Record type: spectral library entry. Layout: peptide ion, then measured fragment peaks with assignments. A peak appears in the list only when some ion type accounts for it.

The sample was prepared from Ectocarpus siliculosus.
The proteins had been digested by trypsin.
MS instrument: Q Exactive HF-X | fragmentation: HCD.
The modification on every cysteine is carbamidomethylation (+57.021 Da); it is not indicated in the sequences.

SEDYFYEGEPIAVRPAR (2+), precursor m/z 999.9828
(157.109, 3%) [y1-H2O] (175.119, 20%) [y1] (217.083, 4%) [b2] (283.143, 4%) [int(YF-CO)] (293.114, 3%) [int(YE)] (311.139, 4%) [int(YF)]
(332.108, 21%) [b3] (343.208, 23%) [y3] (426.166, 3%) [int(DYF)] (440.280, 18%) [y8++] (467.175, 8%) [a4] (482.285, 5%) [y4-NH3]
(495.172, 12%) [b4] (499.309, 4%) [y4] (533.312, 30%) [y10++] (597.835, 4%) [y11++] (624.225, 4%) [b5-H2O] (642.242, 8%) [b5]
(652.394, 6%) [y6-NH3] (669.417, 4%) [y6] (679.365, 6%) [y12++] (752.900, 7%) [y13++] (787.303, 3%) [b6-H2O] (805.301, 4%) [b6]
(834.430, 100%) [y14++] (862.526, 20%) [y8-NH3] (879.552, 25%) [y8] (883.435, 3%) [y15-NH3++] (891.942, 25%) [y15++] (990.973, 14%) [precursor-H2O++]
(1048.589, 13%) [y10-NH3] (1065.621, 11%) [y10] (1120.412, 3%) [b9] (1177.639, 9%) [y11-NH3] (1194.659, 5%) [y11] (1340.694, 9%) [y12-NH3]
(1357.727, 6%) [y12] (1487.776, 4%) [y13-NH3] (1504.776, 4%) [y13] (1656.763, 8%) [b14] (1824.854, 6%) [b16]
Confidence: secure

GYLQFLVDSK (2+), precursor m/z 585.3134
(84.045, 5%) [immonium Q-NH3] (84.081, 11%) [immonium K-NH3] (86.097, 100%) [immonium L/I] (101.072, 5%) [immonium Q] (120.081, 38%) [immonium F] (129.103, 32%) [y1-H2O]
(130.087, 4%) [y1-NH3] (136.076, 31%) [immonium Y] (147.113, 8%) [y1] (193.098, 41%) [a2] (221.092, 28%) [b2] (234.145, 21%) [y2]
(242.150, 13%) [int(LQ)] (334.176, 6%) [b3] (349.173, 15%) [y3] (389.218, 6%) [int(LQF)] (448.240, 11%) [y4] (561.326, 10%) [y5]
(708.393, 22%) [y6] (819.425, 9%) [y7-NH3] (836.452, 9%) [y7] (949.536, 7%) [y8]
Confidence: secure

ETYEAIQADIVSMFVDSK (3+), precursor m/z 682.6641
(147.113, 49%) [y1] (213.087, 49%) [b2-H2O] (234.145, 50%) [y2] (349.168, 32%) [y3] (364.148, 21%) [int(YEA)] (448.244, 27%) [y4]
(576.233, 40%) [b5-H2O] (594.241, 37%) [b5] (595.310, 50%) [y5] (707.327, 35%) [b6] (813.382, 100%) [y7] (817.371, 100%) [b7-H2O]
(912.443, 77%) [y8] (1021.461, 25%) [b9]
Confidence: secure